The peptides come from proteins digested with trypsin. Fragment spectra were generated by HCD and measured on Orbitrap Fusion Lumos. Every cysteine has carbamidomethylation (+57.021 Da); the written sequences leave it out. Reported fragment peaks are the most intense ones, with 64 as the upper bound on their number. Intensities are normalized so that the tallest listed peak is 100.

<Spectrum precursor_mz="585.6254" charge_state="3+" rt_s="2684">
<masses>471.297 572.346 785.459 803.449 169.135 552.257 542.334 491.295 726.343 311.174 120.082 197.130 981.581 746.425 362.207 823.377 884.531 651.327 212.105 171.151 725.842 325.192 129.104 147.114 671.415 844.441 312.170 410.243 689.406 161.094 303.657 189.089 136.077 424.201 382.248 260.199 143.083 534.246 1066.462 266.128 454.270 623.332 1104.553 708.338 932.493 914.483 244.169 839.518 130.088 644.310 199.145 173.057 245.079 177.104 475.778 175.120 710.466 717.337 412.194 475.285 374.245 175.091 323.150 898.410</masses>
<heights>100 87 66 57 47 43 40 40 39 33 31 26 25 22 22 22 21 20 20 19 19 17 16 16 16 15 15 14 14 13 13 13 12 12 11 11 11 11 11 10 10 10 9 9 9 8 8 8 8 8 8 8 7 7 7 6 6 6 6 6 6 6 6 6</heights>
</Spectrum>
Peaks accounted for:
120.082 → imm F
129.104 → y1-H2O
130.088 → y1-NH3
147.114 → y1
260.199 → y2
266.128 → b3
323.150 → b4
325.192 → int(PNL)
374.245 → y3
412.194 → b9^2
424.201 → b5
454.270 → y4-NH3
471.297 → y4
534.246 → b6-H2O
542.334 → y5
552.257 → b6
623.332 → a7
651.327 → b7
689.406 → y6
746.425 → y7
803.449 → y8
823.377 → b9
914.483 → y9-H2O
932.493 → y9
1066.462 → b12
1104.553 → y11
Plausible peptides: {"AGHGTQVGDEGGFAPNLK": "near certain"}
Formula: C75H115N23O26 | Explained intensity: 43% | Backbone bonds with an ion: 14 of 17 | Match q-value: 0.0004
Probably co-isolated: STPVNVPISQK, 2+, precursor 585.34. Ions: b2 189.089, y3 362.207, y5 572.346, y6 671.415, y7 785.459, y8 884.531, y9 981.581